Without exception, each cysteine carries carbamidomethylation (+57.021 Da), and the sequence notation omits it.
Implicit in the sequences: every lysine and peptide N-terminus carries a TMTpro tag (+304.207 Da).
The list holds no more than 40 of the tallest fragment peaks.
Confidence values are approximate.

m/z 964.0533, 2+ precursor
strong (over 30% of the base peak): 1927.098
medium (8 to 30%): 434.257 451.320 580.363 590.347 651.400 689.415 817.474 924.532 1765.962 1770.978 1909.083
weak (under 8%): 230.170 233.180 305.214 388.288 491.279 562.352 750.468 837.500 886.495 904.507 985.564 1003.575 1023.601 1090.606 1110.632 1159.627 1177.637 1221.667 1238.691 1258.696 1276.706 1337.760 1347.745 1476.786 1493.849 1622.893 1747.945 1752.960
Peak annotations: 305.214: whole tag, 434.257: b1, 451.320: y1, 491.279: b2, 562.352: a3, 580.363: y2, 590.347: b3, 651.400: y3, 689.415: b4, 750.468: y4, 817.474: b5, 837.500: y5, 886.495: b6-H2O, 904.507: b6, 924.532: y6, 985.564: b7-H2O, 1003.575: b7, 1023.601: y7, 1090.606: b8, 1110.632: y8, 1159.627: b9-H2O, 1177.637: b9, 1221.667: y9-NH3, 1238.691: y9, 1258.696: b10-H2O, 1276.706: b10, 1337.760: y10, 1347.745: b11, 1476.786: b12, 1493.849: y12, 1927.098: precursor
Top hit: EGVVQSVSSVAEK (0.99)
Modified residues: only the fixed ones | Theoretical neutral mass: 1926.0919 Da | Share of listed intensity explained: 81% | Bond coverage: 12 of 12 | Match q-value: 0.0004 | From protein: Gamma-synuclein (SNCG, A0A9F2WD05) | Observed mass: 1926.092 Da | Order not shown by the fragments: none

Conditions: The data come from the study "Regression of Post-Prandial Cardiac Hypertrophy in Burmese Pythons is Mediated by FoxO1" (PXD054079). Taxon: Python bivittatus. Recorded for this sample: material: heart ventricle tissue; mixed: pooled feeding timepoints (TMT multiplex). Cleaved with trypsin. MS instrument: Q Exactive HF-X. Fragments with a clear isotope pattern were recalculated as singly charged ions.